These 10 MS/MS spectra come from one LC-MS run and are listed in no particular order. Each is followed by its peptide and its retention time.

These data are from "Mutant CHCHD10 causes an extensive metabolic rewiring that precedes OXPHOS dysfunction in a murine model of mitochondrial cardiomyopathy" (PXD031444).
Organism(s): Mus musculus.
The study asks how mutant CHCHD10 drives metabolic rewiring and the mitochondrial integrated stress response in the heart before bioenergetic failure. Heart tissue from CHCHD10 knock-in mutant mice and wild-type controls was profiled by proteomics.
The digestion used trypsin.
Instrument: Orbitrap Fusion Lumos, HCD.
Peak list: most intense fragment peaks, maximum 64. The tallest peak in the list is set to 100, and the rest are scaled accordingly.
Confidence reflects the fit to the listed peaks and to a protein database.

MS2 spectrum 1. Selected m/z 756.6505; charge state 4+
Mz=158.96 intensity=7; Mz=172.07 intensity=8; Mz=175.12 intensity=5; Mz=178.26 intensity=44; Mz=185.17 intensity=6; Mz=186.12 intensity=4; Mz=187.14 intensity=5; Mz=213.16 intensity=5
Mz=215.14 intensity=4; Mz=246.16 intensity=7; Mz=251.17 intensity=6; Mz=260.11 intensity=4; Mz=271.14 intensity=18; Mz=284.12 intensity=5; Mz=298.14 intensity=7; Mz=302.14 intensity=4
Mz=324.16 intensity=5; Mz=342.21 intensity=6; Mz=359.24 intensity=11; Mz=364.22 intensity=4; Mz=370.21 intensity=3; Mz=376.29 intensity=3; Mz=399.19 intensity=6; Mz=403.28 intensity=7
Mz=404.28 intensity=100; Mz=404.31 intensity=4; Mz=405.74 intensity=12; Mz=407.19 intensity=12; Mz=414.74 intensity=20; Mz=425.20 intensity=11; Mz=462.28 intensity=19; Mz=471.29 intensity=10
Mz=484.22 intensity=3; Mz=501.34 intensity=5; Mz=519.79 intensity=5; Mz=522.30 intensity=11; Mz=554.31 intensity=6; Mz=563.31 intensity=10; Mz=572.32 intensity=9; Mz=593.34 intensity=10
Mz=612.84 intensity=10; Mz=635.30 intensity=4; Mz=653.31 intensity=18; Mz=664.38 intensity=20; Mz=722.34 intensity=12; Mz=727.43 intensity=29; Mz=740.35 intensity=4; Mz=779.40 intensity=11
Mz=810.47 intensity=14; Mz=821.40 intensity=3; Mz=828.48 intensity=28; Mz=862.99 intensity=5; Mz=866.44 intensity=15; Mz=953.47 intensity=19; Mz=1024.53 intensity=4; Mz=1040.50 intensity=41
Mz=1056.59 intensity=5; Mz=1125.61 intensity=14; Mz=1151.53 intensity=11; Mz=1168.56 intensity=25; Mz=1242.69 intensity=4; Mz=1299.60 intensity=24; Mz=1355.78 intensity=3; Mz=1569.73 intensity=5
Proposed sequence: (+304.21)-VPPETIDSVIVGNVMQSSSDAAYLAR
Certainty: confident
Assigned peaks: 172.07 -> internal GN, 175.12 -> y(1), 185.17 -> internal VI-CO, 187.14 -> internal TI-CO, 213.16 -> internal VI, 215.14 -> internal TI, 246.16 -> y(2), 260.11 -> internal MQ, 271.14 -> internal VGN, 284.12 -> internal DSV-H2O, 302.14 -> internal DSV, 324.16 -> internal PPE, 342.21 -> y(3)-NH3, 359.24 -> y(3), 370.21 -> internal VGNV, 376.29 -> a(1), 404.28 -> b(1), 425.20 -> y(8)-NH3²⁺, 501.34 -> b(2), 522.30 -> y(4), 593.34 -> y(5), 653.31 -> internal PPETID, 664.38 -> y(6), 727.43 -> b(4), 779.40 -> y(7), 810.47 -> b(5)-H2O, 828.48 -> b(5), 866.44 -> y(8), 953.47 -> y(9), 1040.50 -> y(10), 1056.59 -> b(7), 1125.61 -> b(8)-H2O, 1151.53 -> y(11)-NH3, 1168.56 -> y(11), 1242.69 -> b(9), 1299.60 -> y(12), 1355.78 -> b(10), 1569.73 -> y(15)
Retention time: 104.0 min

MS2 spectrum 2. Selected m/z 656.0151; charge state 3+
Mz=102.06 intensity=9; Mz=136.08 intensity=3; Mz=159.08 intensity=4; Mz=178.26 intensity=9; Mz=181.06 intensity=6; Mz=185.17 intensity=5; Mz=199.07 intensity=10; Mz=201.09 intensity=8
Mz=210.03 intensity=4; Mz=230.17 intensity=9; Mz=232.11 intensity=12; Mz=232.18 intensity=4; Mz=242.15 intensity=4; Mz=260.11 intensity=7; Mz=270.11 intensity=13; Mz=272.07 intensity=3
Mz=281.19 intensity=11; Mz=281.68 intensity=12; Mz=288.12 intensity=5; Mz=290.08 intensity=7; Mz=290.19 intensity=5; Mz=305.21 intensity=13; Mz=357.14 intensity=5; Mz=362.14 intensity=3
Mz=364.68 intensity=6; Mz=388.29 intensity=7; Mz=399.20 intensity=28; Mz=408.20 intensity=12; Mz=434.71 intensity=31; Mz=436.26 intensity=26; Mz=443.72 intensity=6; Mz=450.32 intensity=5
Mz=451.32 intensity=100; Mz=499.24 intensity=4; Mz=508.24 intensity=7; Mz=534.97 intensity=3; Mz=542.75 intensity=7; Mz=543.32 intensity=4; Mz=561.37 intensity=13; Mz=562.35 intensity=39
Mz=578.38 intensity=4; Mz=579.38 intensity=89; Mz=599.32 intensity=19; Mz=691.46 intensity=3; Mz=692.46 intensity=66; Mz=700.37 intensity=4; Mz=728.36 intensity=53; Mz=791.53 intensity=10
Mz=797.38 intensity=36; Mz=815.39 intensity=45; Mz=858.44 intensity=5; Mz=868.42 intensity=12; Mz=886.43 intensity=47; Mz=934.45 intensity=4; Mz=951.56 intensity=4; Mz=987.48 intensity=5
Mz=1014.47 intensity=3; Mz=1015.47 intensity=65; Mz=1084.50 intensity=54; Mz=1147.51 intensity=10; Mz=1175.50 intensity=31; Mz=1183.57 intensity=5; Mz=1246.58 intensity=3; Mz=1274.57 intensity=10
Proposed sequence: (+304.21)-MYESAEC(+57.02)VIQK(+304.21)
Certainty: confident
Assigned peaks: 102.06 -> imm. E, 136.08 -> imm. Y, 159.08 -> internal SA, 201.09 -> internal AE, 232.11 -> internal C(+57.02)V-CO, 242.15 -> internal IQ, 260.11 -> internal C(+57.02)V, 270.11 -> internal ESA-H2O, 272.07 -> internal EC(+57.02)-H2O, 281.68 -> y(2)-NH3²⁺, 288.12 -> internal ESA, 290.08 -> internal EC(+57.02), 290.19 -> y(2)²⁺, 305.21 -> whole tag, 436.26 -> b(1), 451.32 -> y(1), 561.37 -> y(2)-H2O, 562.35 -> y(2)-NH3, 579.38 -> y(2), 599.32 -> b(2), 692.46 -> y(3), 700.37 -> a(3), 728.36 -> b(3), 791.53 -> y(4), 797.38 -> b(4)-H2O, 815.39 -> b(4), 858.44 -> a(5), 868.42 -> b(5)-H2O, 886.43 -> b(5), 951.56 -> y(5), 987.48 -> a(6), 1015.47 -> b(6), 1147.51 -> a(7), 1175.50 -> b(7), 1246.58 -> a(8), 1274.57 -> b(8)
Retention time: 59.5 min

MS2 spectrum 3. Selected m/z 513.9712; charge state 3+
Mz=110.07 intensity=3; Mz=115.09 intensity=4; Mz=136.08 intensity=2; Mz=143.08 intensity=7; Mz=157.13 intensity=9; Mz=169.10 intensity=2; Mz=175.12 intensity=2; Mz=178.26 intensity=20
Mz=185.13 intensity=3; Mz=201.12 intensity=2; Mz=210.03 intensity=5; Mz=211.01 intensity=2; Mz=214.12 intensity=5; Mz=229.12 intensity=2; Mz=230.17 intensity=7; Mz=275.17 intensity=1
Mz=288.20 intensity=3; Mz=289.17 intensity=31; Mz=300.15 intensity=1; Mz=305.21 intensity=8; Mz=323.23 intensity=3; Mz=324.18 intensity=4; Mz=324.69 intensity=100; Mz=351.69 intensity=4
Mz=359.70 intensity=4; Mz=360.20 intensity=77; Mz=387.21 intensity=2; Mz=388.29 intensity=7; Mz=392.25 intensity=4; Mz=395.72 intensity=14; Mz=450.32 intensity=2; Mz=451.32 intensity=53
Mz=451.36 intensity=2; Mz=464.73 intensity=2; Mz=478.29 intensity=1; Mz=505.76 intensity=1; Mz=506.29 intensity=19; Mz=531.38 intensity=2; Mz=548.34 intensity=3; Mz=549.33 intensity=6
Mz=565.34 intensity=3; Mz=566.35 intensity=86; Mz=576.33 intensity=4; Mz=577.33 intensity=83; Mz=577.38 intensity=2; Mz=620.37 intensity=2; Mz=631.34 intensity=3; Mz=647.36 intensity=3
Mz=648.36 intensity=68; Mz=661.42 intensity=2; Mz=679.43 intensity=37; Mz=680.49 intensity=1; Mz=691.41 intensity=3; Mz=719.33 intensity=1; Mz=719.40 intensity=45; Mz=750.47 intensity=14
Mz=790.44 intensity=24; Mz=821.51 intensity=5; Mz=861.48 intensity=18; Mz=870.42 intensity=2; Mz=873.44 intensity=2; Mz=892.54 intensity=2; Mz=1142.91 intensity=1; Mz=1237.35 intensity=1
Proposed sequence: (+304.21)-SNAAAAALDK(+304.21)
Certainty: confident
Assigned peaks: 115.09 -> internal AA-CO, 143.08 -> internal AA, 157.13 -> internal AL-CO, 185.13 -> internal AL, 201.12 -> internal LD-CO, 214.12 -> internal AAA, 229.12 -> internal LD, 300.15 -> internal ALD, 305.21 -> whole tag, 392.25 -> b(1), 451.32 -> y(1), 478.29 -> a(2), 506.29 -> b(2), 548.34 -> y(2)-H2O, 549.33 -> a(3), 566.35 -> y(2), 577.33 -> b(3), 620.37 -> a(4), 631.34 -> b(4)-NH3, 648.36 -> b(4), 661.42 -> y(3)-H2O, 679.43 -> y(3), 691.41 -> a(5), 719.40 -> b(5), 750.47 -> y(4), 790.44 -> b(6), 821.51 -> y(5), 861.48 -> b(7), 892.54 -> y(6)
Retention time: 39.9 min

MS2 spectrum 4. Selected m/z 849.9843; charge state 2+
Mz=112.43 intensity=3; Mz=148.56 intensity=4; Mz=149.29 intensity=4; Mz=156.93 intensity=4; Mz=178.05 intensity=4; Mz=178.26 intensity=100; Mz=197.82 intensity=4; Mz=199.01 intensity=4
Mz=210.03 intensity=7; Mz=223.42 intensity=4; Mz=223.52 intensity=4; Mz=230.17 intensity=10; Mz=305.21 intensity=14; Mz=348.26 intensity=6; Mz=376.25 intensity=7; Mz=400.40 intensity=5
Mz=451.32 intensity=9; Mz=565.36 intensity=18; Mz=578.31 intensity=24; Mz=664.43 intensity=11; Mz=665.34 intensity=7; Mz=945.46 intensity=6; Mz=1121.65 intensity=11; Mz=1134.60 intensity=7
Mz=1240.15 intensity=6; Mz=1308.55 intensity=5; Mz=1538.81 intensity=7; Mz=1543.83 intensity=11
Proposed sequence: (+304.21)-ASDSPSSVVNK(+304.21)
Certainty: confident
Assigned peaks: 305.21 -> whole tag, 348.26 -> a(1), 376.25 -> b(1), 451.32 -> y(1), 565.36 -> y(2), 578.31 -> b(3), 664.43 -> y(3), 665.34 -> b(4), 1121.65 -> y(8), 1134.60 -> b(9)
Retention time: 32.3 min

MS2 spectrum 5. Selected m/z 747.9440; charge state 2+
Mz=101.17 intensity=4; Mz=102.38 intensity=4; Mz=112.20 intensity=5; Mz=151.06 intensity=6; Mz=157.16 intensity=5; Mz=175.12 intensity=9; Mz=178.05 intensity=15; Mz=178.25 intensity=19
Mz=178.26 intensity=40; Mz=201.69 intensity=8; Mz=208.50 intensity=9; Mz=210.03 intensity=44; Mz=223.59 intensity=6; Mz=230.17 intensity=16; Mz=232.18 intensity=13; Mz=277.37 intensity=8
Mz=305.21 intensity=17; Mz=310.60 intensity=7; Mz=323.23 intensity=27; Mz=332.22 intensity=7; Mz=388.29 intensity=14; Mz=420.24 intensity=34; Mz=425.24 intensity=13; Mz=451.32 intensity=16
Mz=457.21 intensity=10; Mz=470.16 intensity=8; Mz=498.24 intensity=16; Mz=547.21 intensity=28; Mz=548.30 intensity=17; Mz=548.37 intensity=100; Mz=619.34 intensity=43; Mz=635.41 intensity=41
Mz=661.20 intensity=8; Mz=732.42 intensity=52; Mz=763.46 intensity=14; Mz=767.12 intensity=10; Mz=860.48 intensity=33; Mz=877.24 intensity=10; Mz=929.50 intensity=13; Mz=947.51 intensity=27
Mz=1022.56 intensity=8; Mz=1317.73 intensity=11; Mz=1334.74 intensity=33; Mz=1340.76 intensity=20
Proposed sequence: (+304.21)-DQAIQSPK(+304.21)
Certainty: confident
Assigned peaks: 305.21 -> whole tag, 420.24 -> b(1), 451.32 -> y(1), 548.30 -> b(2), 548.37 -> y(2), 619.34 -> b(3), 635.41 -> y(3), 732.42 -> b(4), 763.46 -> y(4), 860.48 -> b(5), 929.50 -> b(6)-H2O, 947.51 -> b(6)
Retention time: 27.2 min

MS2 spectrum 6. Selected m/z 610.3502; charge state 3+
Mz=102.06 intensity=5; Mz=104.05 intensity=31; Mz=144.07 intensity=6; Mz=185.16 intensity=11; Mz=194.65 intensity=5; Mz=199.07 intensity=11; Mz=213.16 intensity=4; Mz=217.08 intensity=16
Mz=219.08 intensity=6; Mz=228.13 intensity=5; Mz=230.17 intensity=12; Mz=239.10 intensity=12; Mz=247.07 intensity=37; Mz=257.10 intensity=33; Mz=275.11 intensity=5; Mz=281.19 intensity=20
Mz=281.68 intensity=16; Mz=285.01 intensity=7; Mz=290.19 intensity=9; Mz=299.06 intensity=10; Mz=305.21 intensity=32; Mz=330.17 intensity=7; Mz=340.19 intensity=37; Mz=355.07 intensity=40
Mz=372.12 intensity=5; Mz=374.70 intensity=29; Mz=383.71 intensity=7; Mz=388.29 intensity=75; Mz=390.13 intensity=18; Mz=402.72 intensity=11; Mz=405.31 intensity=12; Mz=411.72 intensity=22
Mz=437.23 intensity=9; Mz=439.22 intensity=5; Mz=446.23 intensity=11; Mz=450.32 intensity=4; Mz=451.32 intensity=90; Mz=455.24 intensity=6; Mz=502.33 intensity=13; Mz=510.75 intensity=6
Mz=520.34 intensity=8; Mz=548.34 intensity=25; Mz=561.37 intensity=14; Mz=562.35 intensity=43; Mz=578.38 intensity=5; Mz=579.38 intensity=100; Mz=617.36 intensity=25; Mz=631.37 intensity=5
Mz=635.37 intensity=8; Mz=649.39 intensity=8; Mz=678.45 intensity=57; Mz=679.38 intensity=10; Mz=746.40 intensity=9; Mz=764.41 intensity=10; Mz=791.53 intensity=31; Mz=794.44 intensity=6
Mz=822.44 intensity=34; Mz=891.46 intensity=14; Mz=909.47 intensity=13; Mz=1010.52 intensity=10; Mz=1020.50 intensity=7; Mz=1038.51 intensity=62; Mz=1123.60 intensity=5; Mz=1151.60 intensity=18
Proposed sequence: (+42.01)-TMDK(+304.21)SELVQK(+304.21)
Certainty: confident
Assigned peaks: 102.06 -> imm. E, 104.05 -> imm. M, 144.07 -> b(1), 185.16 -> internal LV-CO, 199.07 -> internal SE-H2O, 213.16 -> internal LV, 217.08 -> internal SE, 219.08 -> internal MD-CO, 228.13 -> internal VQ, 247.07 -> internal MD, 257.10 -> b(2)-H2O, 275.11 -> b(2), 281.68 -> y(2)-NH3²⁺, 290.19 -> y(2)²⁺, 305.21 -> whole tag, 330.17 -> internal SEL, 372.12 -> b(3)-H2O, 390.13 -> b(3), 402.72 -> b(4)-H2O²⁺, 411.72 -> b(4)²⁺, 446.23 -> b(5)-H2O²⁺, 451.32 -> y(1), 455.24 -> b(5)²⁺, 502.33 -> internal K(+304.21)S-H2O, 510.75 -> b(6)-H2O²⁺, 520.34 -> internal K(+304.21)S, 548.34 -> internal DK(+304.21), 561.37 -> y(2)-H2O, 562.35 -> y(2)-NH3, 579.38 -> y(2), 617.36 -> internal DK(+304.21)S-H2O, 631.37 -> internal K(+304.21)SE-H2O, 635.37 -> internal DK(+304.21)S, 649.39 -> internal K(+304.21)SE, 678.45 -> y(3), 679.38 -> internal MDK(+304.21), 764.41 -> internal DK(+304.21)SE, 791.53 -> y(4), 794.44 -> a(4), 822.44 -> b(4), 891.46 -> b(5)-H2O, 909.47 -> b(5), 1010.52 -> a(6), 1020.50 -> b(6)-H2O, 1038.51 -> b(6), 1123.60 -> a(7), 1151.60 -> b(7)
Retention time: 50.8 min

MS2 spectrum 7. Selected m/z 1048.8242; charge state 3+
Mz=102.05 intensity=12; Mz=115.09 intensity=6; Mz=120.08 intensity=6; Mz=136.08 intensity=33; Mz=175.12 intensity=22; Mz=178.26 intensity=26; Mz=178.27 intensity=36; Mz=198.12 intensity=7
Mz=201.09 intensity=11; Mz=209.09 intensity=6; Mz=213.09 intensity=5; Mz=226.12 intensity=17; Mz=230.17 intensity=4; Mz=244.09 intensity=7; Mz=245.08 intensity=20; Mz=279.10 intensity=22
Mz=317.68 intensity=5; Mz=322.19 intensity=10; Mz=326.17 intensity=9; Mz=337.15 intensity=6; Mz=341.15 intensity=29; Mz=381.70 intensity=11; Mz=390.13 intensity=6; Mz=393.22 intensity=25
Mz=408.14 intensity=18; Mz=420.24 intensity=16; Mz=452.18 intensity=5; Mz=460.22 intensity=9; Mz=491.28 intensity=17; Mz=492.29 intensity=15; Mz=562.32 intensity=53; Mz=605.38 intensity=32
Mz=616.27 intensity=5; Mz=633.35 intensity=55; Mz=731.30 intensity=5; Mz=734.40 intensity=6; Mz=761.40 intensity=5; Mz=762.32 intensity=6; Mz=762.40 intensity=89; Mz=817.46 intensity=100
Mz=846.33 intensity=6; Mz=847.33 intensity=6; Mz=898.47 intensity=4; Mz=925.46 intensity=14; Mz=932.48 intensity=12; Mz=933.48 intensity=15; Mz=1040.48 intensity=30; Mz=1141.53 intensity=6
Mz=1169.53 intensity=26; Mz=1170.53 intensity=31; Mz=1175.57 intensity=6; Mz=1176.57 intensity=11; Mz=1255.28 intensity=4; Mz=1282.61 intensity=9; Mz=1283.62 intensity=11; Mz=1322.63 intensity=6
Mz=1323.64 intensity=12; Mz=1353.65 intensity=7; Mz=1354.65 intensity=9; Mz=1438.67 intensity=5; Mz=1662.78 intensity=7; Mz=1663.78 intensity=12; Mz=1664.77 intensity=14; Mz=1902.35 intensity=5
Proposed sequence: (+304.21)-DAAAEYDELAEPQDFQDDPDIVAFR
Certainty: confident
Assigned peaks: 102.05 -> imm. E, 120.08 -> imm. F, 136.08 -> imm. Y, 175.12 -> y(1), 198.12 -> internal PQ-CO, 201.09 -> internal AE, 213.09 -> internal DP, 226.12 -> internal PQ, 244.09 -> internal QD, 245.08 -> internal DE, 279.10 -> internal YD, 322.19 -> y(2), 326.17 -> internal PDI, 341.15 -> internal PQD, 390.13 -> internal EYD-H2O, 393.22 -> y(3), 408.14 -> internal EYD, 420.24 -> b(1), 491.28 -> b(2), 492.29 -> y(4), 562.32 -> b(3), 605.38 -> y(5), 616.27 -> internal PQDFQ, 633.35 -> b(4), 731.30 -> internal PQDFQD, 734.40 -> a(5), 762.40 -> b(5), 817.46 -> y(7), 925.46 -> b(6), 932.48 -> y(8), 1040.48 -> b(7), 1141.53 -> a(8), 1169.53 -> b(8), 1170.53 -> b(8)+i, 1175.57 -> y(10), 1282.61 -> b(9), 1283.62 -> b(9)+i, 1322.63 -> y(11), 1353.65 -> b(10), 1354.65 -> b(10)+i, 1662.78 -> y(14), 1663.78 -> y(14)+i, 1664.77 -> y(14)+2i
Retention time: 86.3 min

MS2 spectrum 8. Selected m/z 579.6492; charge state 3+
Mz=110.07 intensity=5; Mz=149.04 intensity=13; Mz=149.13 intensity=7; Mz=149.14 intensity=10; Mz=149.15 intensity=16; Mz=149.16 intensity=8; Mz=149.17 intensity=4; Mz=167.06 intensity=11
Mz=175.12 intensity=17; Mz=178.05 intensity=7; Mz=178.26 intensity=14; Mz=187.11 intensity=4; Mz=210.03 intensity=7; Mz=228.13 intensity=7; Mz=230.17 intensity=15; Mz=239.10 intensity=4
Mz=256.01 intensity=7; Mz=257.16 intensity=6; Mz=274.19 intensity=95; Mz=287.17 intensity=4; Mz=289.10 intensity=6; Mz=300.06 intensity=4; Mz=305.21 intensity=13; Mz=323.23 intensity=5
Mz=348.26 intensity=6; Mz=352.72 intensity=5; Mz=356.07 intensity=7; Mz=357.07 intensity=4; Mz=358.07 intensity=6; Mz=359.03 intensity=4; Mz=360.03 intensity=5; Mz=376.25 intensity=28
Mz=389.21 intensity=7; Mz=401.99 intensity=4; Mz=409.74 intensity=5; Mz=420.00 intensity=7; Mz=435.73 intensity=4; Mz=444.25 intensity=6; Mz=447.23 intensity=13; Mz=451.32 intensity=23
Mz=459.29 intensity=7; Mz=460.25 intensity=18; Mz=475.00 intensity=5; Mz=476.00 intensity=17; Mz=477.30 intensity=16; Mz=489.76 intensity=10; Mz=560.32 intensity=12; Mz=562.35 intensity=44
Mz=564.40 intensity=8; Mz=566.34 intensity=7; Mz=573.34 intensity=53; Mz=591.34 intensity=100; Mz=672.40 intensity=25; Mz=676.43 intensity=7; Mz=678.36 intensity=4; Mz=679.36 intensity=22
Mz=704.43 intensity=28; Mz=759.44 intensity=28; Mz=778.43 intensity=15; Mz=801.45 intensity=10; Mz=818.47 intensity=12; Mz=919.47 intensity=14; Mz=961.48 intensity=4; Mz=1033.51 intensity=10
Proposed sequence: (+304.21)-ATNLNC(+57.02)SVIADVR
Certainty: confident
Assigned peaks: 175.12 -> y(1), 187.11 -> internal SV, 228.13 -> internal NL, 257.16 -> y(2)-NH3, 274.19 -> y(2), 287.17 -> y(5)²⁺, 305.21 -> whole tag, 348.26 -> a(1), 376.25 -> b(1), 389.21 -> y(3), 459.29 -> b(2)-H2O, 460.25 -> y(4), 477.30 -> b(2), 573.34 -> y(5), 591.34 -> b(3), 672.40 -> y(6), 676.43 -> a(4), 704.43 -> b(4), 759.44 -> y(7), 818.47 -> b(5), 919.47 -> y(8), 1033.51 -> y(9)
Retention time: 53.2 min

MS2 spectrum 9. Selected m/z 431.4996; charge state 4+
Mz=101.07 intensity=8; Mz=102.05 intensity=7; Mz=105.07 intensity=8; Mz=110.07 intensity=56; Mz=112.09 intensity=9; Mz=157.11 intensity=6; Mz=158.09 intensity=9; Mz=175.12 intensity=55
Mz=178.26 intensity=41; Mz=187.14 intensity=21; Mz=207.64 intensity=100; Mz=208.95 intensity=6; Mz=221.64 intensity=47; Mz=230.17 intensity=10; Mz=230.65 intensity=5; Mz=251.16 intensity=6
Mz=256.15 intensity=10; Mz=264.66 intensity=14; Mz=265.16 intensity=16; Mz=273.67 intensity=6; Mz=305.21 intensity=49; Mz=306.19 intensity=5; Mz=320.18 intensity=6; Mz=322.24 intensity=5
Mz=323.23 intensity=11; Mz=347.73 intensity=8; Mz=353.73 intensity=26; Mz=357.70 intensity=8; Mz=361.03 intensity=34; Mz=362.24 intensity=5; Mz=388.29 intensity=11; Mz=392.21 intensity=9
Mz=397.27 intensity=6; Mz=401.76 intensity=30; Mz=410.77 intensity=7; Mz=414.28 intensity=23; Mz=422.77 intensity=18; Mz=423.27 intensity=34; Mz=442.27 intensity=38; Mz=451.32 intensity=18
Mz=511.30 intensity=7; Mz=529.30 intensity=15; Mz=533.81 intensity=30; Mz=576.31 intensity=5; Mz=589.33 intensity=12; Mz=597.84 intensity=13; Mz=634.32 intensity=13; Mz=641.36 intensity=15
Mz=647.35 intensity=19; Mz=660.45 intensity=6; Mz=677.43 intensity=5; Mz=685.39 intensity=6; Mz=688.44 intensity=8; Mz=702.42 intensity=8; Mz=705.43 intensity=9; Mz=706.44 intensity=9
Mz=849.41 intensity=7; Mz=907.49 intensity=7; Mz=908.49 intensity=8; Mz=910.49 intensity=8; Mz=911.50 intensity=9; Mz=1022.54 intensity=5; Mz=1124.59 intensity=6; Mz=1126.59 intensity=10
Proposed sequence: (+304.21)-HSQGSEVSRK(+304.21)
Certainty: confident
Assigned peaks: 101.07 -> imm. Q, 102.05 -> imm. E, 110.07 -> imm. H, 112.09 -> imm. R-NH3, 221.64 -> b(1)²⁺, 256.15 -> b(2)-H2O²⁺, 265.16 -> b(2)²⁺, 305.21 -> whole tag, 320.18 -> b(3)-H2O²⁺, 347.73 -> y(3)²⁺, 357.70 -> b(4)²⁺, 392.21 -> b(5)-H2O²⁺, 397.27 -> y(4)²⁺, 414.28 -> a(1), 442.27 -> b(1), 451.32 -> y(1), 511.30 -> b(2)-H2O, 529.30 -> b(2), 533.81 -> y(7)²⁺, 589.33 -> y(8)-NH3²⁺, 597.84 -> y(8)²⁺, 641.36 -> y(9)²⁺, 677.43 -> y(3)-NH3
Retention time: 9.6 min

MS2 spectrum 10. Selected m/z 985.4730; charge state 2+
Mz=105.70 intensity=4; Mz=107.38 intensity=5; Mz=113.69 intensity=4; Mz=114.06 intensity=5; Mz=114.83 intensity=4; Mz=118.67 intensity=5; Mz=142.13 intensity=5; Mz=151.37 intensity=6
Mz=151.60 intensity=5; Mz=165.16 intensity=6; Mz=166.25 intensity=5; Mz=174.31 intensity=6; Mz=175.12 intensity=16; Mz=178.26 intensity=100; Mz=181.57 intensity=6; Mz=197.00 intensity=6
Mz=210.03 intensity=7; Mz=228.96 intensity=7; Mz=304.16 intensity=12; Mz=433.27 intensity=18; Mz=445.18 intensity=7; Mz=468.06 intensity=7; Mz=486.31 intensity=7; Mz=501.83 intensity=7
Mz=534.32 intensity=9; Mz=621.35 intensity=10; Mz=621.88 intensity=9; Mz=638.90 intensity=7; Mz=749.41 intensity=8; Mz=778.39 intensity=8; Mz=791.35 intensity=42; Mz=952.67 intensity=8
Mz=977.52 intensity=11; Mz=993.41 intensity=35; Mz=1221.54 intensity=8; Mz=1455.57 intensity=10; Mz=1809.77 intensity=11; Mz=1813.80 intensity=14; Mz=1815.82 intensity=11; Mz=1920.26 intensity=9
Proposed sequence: (+304.21)-QTSQLDSDQETEER
Certainty: confident
Assigned peaks: 175.12 -> y(1), 304.16 -> y(2), 433.27 -> b(1), 445.18 -> y(7)-NH3²⁺, 534.32 -> b(2), 621.35 -> b(3), 749.41 -> b(4), 791.35 -> y(6), 977.52 -> b(6), 993.41 -> y(8), 1221.54 -> y(10)
Retention time: 16.6 min